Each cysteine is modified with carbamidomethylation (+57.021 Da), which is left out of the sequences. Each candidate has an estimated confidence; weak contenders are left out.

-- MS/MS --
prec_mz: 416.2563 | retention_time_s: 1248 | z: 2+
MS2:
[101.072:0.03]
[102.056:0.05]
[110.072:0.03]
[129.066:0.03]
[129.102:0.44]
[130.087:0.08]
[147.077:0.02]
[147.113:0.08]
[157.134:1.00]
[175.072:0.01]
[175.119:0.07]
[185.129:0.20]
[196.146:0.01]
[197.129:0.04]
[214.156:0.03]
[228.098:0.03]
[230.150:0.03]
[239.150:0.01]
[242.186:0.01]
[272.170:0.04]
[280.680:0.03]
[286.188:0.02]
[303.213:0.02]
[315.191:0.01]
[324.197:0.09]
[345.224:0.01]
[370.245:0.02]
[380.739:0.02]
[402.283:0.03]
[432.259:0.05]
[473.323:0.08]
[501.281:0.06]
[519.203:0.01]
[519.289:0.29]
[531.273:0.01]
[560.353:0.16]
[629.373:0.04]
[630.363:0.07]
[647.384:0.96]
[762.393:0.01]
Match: AISSAVRK - 99%
Monoisotopic mass: 830.4974 Da; Precursor mass error: +0.8 ppm; Backbone bonds with an ion: 7 of 7; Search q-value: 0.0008; Observed mass: 830.498 Da; Order not shown by the fragments: none
What each peak is:
m/z 147.113: y1
m/z 303.213: y2
m/z 402.283: y3
m/z 473.323: y4
m/z 560.353: y5
m/z 280.680: y5++
m/z 647.384: y6
m/z 324.197: y6++
m/z 380.739: y7++
m/z 185.129: b2
m/z 129.102: y1-H2O
m/z 130.087: y1-NH3
m/z 286.188: y2-NH3
m/z 272.170: y5-NH3++
m/z 629.373: y6-H2O
m/z 630.363: y6-NH3
m/z 315.191: y6-H2O++
m/z 157.134: a2
m/z 147.077: int SS-CO
m/z 175.072: int SS

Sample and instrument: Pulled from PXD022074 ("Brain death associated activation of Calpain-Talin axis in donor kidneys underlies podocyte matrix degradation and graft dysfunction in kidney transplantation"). The biological material was derived from Homo sapiens. Sample details: run type: fraction series; material: kidney cortex biopsy, pooled; fraction: gel slice 05. Peptides were produced with trypsin as the protease. The spectra were recorded on Q Exactive HF.